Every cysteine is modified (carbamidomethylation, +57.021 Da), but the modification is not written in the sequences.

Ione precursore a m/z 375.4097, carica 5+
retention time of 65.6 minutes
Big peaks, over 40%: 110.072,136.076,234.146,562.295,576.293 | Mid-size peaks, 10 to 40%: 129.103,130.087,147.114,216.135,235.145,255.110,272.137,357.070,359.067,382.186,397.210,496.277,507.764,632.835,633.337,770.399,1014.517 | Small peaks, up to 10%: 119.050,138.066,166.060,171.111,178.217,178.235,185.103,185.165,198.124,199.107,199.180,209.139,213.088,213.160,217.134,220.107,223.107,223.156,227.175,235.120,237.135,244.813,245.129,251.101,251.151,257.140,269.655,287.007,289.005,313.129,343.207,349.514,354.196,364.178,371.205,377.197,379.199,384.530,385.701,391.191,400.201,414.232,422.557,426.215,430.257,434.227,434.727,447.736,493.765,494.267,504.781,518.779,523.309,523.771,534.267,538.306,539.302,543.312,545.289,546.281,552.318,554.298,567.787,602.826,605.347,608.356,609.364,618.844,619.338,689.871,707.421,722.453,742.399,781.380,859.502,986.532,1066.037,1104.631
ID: DRVYVHPFHLLVYSK
Confidence: 99%
Molecular formula: C90H133N23O21
Precursor mass error: +4.0 ppm
Share of listed intensity explained: 72%
Backbone bonds with an ion: 13 of 14
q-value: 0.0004
Neutral mass: 1872.012 Da
Order not fixed by the main ion series: D1-R2
Interpreted peaks: 147.114 -> y1; 234.146 -> y2; 397.210 -> y3; 199.107 -> y3²⁺; 496.277 -> y4; 609.364 -> y5; 722.453 -> y6; 859.502 -> y7; 430.257 -> y7²⁺; 552.318 -> y9²⁺; 414.232 -> y10³⁺; 272.137 -> b2; 371.205 -> b3; 534.267 -> b4; 633.337 -> b5; 770.399 -> b6; 385.701 -> b6²⁺; 434.227 -> b7²⁺; 1014.517 -> b8; 507.764 -> b8²⁺; 576.293 -> b9²⁺; 384.530 -> b9³⁺; 632.835 -> b10²⁺; 129.103 -> y1-H2O; 130.087 -> y1-NH3; 216.135 -> y2-H2O; 379.199 -> y3-H2O; 543.312 -> y9-H2O²⁺; 255.110 -> b2-NH3; 567.787 -> b9-NH3²⁺; 343.207 -> a3; 605.347 -> a5; 742.399 -> a6; 185.165 -> internal LV-CO; 199.180 -> internal LL-CO; 209.139 -> internal VH-CO; 213.160 -> internal LV; 217.134 -> internal PF-CO; 223.107 -> internal YS-CO; 223.156 -> internal HL-CO; 227.175 -> internal LL; 235.120 -> internal HP; 237.135 -> internal VH; 245.129 -> internal PF; 251.101 -> internal YS; 251.151 -> internal HL; 382.186 -> internal HPF; 400.201 -> internal YVH; 608.356 -> internal PFHLL; 707.421 -> internal PFHLLV; 110.072 -> immonium H; 136.076 -> immonium Y

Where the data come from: Proteins were subjected to digestion with trypsin. The fragmentation method was HCD, and the measurements were made on Orbitrap Fusion Lumos.